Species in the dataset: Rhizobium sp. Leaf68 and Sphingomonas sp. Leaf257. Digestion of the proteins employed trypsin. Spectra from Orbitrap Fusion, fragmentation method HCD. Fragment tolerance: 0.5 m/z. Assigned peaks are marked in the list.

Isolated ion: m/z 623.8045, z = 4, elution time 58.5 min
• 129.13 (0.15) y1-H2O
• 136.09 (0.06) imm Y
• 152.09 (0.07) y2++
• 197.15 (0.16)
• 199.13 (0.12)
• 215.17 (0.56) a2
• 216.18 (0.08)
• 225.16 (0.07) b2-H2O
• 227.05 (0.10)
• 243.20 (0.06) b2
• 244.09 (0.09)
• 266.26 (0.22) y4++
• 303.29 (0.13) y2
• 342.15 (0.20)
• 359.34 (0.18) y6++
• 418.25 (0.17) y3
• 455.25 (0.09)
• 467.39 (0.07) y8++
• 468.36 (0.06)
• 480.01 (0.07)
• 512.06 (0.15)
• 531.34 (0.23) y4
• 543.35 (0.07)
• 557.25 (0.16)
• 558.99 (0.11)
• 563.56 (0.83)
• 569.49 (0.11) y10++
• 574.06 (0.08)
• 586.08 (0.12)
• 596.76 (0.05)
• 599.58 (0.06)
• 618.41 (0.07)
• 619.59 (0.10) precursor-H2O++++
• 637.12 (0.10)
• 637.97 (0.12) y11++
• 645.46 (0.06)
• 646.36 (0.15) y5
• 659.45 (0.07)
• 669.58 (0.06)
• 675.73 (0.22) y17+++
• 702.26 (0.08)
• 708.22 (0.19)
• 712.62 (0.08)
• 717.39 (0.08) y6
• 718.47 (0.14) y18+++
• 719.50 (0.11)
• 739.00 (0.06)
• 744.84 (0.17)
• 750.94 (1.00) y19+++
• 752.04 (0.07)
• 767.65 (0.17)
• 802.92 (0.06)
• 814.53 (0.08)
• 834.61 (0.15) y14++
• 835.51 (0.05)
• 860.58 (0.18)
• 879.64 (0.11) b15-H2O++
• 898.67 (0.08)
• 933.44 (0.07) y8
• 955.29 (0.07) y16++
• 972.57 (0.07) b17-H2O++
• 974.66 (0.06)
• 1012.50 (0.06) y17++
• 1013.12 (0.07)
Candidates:
* ELPEDLKTEYHGFTDADIDRK (0.99)
Mods: none | Monoisotopic mass: 2491.1867 Da | Mass error: +0.9 ppm | Backbone bonds with an ion: 13 of 20 | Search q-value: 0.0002